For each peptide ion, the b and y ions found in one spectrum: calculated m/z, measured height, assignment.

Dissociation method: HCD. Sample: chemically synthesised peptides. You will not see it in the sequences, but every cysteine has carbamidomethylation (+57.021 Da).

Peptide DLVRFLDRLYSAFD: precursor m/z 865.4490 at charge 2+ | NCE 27
229.118/8 (b2)
281.113/16 (y2)
328.187/2 (b3)
352.150/2 (y3)
439.182/2 (y4)
484.288/7 (b4)
508.288/7 (b8^2+)
564.830/2 (b9^2+)
602.246/1 (y5)
631.356/2 (b5)
646.362/9 (b10^2+)
689.878/6 (b11^2+)
701.859/4 (y11^2+)
725.396/9 (b12^2+)
744.440/7 (b6)
751.394/4 (y12^2+)
798.930/41 (b13^2+)
807.936/100 (y13^2+)
859.467/38 (b7)
871.431/38 (y7)
986.458/3 (y8)
1015.568/1 (b8)
1099.542/3 (y9)
1246.610/6 (y10)

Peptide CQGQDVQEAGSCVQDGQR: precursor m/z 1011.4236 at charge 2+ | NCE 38
175.119/17 (y1)
289.096/38 (b2)
303.178/3 (y2)
346.118/20 (b3)
360.199/100 (y3)
474.177/8 (b4)
475.226/12 (y4)
589.203/12 (b5)
603.284/16 (y5)
688.272/4 (b6)
702.353/9 (y6)
816.331/1 (b7)
862.384/12 (y7)
931.408/1 (y17^2+)
945.373/1 (b8)
949.416/12 (y8)
1006.437/44 (y9)
1077.474/43 (y10)
1206.517/31 (y11)
1334.575/23 (y12)
1433.644/10 (y13)
1548.671/7 (y14)
1733.751/2 (y16)

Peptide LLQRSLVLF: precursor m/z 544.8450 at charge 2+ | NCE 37
166.086/43 (y1)
227.175/4 (b2)
256.171/1 (b4^2+)
279.170/22 (y2)
299.687/2 (b5^2+)
355.234/1 (b3)
356.229/2 (b6^2+)
405.763/1 (b7^2+)
511.335/6 (b4)
598.367/16 (b5)
711.451/53 (b6)
734.456/3 (y6)
810.520/100 (b7)
862.515/16 (y7)
923.604/18 (b8)
975.599/4 (y8)

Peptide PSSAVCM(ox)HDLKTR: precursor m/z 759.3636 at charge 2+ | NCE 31
175.119/49 (y1)
185.092/17 (b2)
272.124/23 (b3)
276.167/32 (y2)
343.161/94 (b4)
404.262/35 (y3)
442.230/53 (b5)
517.346/88 (y4)
538.752/21 (y8^2+)
588.287/29 (y9^2+)
623.805/23 (y10^2+)
632.373/44 (y5)
667.321/100 (y11^2+)
710.837/83 (y12^2+)
769.432/61 (y6)
886.355/13 (b8)
916.467/26 (y7)
1001.382/33 (b9)
1076.498/91 (y8)
1175.566/48 (y9)

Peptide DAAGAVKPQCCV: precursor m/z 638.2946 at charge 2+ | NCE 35
118.086/4 (y1)
187.071/97 (b2)
258.108/27 (b3)
278.117/29 (y2)
315.130/37 (b4)
386.167/47 (b5)
438.148/36 (y3)
485.235/8 (b6)
566.206/4 (y4)
663.259/100 (y5)
710.383/1 (b8)
791.354/43 (y6)
838.442/4 (b9)
890.422/19 (y7)
961.459/6 (y8)
998.472/2 (b10)
1018.481/20 (y9)
1089.518/5 (y10)

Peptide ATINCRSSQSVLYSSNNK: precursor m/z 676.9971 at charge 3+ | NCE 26
147.113/13 (y1)
173.092/17 (b2)
261.156/5 (y2)
413.209/6 (y7^2+)
462.231/14 (y4)
509.740/6 (b9^2+)
549.263/50 (y5)
553.256/28 (b10^2+)
602.791/6 (b11^2+)
659.333/13 (b12^2+)
712.326/100 (y6)
735.371/11 (y13^2+)
803.383/10 (b7)
815.386/17 (y14^2+)
825.410/85 (y7)
872.408/79 (y15^2+)
890.415/9 (b8)
924.479/17 (y8)
928.950/56 (y16^2+)
1011.511/13 (y9)
1105.505/11 (b10)
1204.574/22 (b11)

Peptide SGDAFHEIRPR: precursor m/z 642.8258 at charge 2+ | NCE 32
145.061/6 (b2)
175.119/12 (y1)
260.088/18 (b3)
272.172/28 (y2)
331.125/12 (b4)
404.233/12 (y6^2+)
477.767/10 (y7^2+)
513.286/100 (y8^2+)
541.357/19 (y4)
670.399/12 (y5)
744.295/19 (b7)
807.458/16 (y6)

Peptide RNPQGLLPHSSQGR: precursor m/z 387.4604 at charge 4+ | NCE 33
175.119/25 (y1)
184.606/1 (b3^2+)
232.140/6 (y2)
248.635/2 (b4^2+)
271.151/100 (b2)
277.146/2 (b5^2+)
336.165/70 (y6^2+)
360.199/5 (y3)
368.204/11 (b3)
384.691/86 (y7^2+)
439.234/1 (b12^3+)
441.233/8 (y8^2+)
447.231/20 (y4)
496.263/4 (b4)
526.286/8 (y10^2+)
534.263/95 (y5)
553.284/15 (b5)
666.368/5 (b6)
671.322/34 (y6)
768.375/90 (y7)
881.459/4 (y8)

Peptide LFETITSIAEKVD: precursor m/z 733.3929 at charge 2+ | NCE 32
134.045/4 (y1)
233.113/13 (y2)
261.160/100 (b2)
361.208/47 (y3)
390.202/28 (b3)
490.251/24 (y4)
491.250/32 (b4)
561.288/41 (y5)
604.334/5 (b5)
617.340/1 (b11^2+)
674.372/14 (y6)
705.382/4 (b6)
761.404/28 (y7)
792.414/2 (b7)
862.452/58 (y8)
975.536/17 (y9)
976.535/6 (b9)
1076.583/27 (y10)
1205.626/33 (y11)
1352.694/6 (y12)

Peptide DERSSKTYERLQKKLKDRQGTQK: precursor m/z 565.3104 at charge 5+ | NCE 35
147.113/100 (y1)
245.077/16 (b2)
275.171/4 (y2)
352.172/4 (b6^2+)
359.204/11 (y6^2+)
401.178/6 (b3)
401.239/6 (y10^3+)
402.696/17 (b7^2+)
416.717/5 (y7^2+)
480.765/8 (y8^2+)
484.228/4 (b8^2+)
488.210/6 (b4)
561.299/8 (y5)
575.242/26 (b5)
583.980/9 (b14^3+)
601.354/16 (y10^2+)
619.366/22 (y15^3+)
664.373/13 (b16^3+)
673.720/24 (y16^3+)
703.337/38 (b6)
707.403/44 (y17^3+)
747.371/7 (b12^2+)
811.418/16 (b13^2+)
832.427/11 (y7)

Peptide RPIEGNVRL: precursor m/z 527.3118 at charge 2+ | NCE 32
132.102/24 (y1)
254.161/5 (b2)
334.180/3 (b6^2+)
367.245/8 (b3)
383.714/4 (b7^2+)
449.261/20 (y8^2+)
461.764/60 (b8^2+)
496.288/20 (b4)
553.309/6 (b5)
558.336/26 (y5)
667.352/43 (b6)
687.378/29 (y6)
766.421/26 (b7)
800.462/13 (y7)
897.515/100 (y8)

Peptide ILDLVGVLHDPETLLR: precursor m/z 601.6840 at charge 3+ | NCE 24
227.175/22 (b2)
342.202/14 (b3)
455.286/4 (b4)
490.762/4 (y8^2+)
625.349/31 (y11^2+)
674.883/31 (y12^2+)
728.430/5 (y6)
731.425/14 (y13^2+)
788.938/100 (y14^2+)
843.457/5 (y7)
845.480/26 (y15^2+)
980.516/4 (y8)